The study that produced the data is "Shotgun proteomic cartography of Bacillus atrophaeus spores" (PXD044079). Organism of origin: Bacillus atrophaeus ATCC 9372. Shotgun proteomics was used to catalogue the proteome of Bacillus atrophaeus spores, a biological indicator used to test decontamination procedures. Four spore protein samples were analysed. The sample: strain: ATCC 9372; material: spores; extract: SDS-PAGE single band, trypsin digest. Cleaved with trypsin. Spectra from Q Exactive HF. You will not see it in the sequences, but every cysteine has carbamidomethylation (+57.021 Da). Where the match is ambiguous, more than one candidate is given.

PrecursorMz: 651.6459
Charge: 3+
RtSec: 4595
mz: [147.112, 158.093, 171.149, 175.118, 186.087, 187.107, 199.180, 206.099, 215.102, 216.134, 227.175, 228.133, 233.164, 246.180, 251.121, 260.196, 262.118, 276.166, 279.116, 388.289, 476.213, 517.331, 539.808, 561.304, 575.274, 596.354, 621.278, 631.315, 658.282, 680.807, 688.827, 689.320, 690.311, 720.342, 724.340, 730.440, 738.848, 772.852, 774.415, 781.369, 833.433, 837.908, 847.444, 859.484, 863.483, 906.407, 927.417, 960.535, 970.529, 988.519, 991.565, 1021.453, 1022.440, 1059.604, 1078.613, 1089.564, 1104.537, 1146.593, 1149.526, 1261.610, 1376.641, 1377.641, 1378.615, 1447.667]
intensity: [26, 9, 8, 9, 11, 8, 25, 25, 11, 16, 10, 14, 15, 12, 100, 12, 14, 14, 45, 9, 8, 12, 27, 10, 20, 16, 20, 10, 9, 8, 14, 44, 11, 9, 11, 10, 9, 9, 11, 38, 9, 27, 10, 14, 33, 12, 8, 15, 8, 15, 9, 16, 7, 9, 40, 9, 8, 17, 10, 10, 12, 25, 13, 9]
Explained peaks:
- y1, 147.112
- internal NA-CO, 158.093
- internal NA, 186.087
- internal IN, 228.133
- a2, 251.121
- y2, 260.196
- b2, 279.116
- y3, 388.289
- y4, 517.331
- y11(2+), 631.315
- y12(2+), 688.827
- y13(2+), 724.340
- y6, 730.440
- y14-NH3(2+), 772.852
- y14(2+), 781.369
- y15(2+), 837.908
- y7, 859.484
- y8-H2O, 970.529
- y8, 988.519
- y9, 1089.564
- y10, 1146.593
- y11, 1261.610
- y12, 1376.641
- y13, 1447.667
Best hit: MFINADDGTEENVEKLK (high)
Modifications: none | Mass error: -2.0 ppm | Matched intensity: 43% | Bond coverage: 14 of 16 | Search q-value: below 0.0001 | From protein: Spore membrane component (BATR1942_09340, A0ABM5LYI6) | Taxon: Bacillus atrophaeus | Measured neutral mass: 1951.916 Da | Residues whose order the peaks leave open: M1-F2, N12-V13